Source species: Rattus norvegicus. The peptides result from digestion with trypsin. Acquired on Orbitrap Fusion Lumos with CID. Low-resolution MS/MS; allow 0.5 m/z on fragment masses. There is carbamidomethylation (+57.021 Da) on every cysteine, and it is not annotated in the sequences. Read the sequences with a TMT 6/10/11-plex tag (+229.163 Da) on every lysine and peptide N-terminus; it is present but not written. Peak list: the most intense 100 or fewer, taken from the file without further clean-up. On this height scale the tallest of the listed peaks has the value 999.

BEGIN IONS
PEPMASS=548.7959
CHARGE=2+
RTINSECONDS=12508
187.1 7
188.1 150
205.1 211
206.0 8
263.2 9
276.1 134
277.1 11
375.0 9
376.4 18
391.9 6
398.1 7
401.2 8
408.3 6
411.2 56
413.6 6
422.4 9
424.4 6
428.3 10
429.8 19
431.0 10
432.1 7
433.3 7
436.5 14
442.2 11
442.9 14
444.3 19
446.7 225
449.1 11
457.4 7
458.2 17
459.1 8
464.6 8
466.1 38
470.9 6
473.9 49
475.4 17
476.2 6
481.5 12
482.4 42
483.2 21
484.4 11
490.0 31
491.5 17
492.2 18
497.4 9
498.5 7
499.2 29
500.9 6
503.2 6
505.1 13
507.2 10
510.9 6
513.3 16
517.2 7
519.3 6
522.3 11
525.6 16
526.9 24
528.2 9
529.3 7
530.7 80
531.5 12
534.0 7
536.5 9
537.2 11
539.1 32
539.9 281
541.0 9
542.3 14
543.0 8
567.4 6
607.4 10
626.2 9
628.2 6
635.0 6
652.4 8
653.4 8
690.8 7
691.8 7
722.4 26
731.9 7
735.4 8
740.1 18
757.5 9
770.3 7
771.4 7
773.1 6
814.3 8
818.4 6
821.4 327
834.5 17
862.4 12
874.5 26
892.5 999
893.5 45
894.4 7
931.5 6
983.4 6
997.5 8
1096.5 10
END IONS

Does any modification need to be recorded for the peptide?
No, nothing to report.

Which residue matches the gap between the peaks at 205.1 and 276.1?
Observed difference: 71.0. Matching residue: alanine (A). Residue mass: 71.0.

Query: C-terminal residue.
Tryptophan, i.e. W.

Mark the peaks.
- 205.1: y1
- 276.1: y2
- 722.4: b4
- 821.4: b5
- 892.5: b6
- 188.1: y1-NH3
- 874.5: b6-H2O
- 539.9: prec-H2O 2+
- 893.5: b6 isotope

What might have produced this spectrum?
1. TIYDVAW (95%)

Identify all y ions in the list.
y1 and y2.

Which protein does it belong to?
Probable cytosolic iron-sulfur protein assembly protein CIAO1 (Ciao1, Q5M7T1), residues 254 to 260.

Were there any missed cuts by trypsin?
It has none.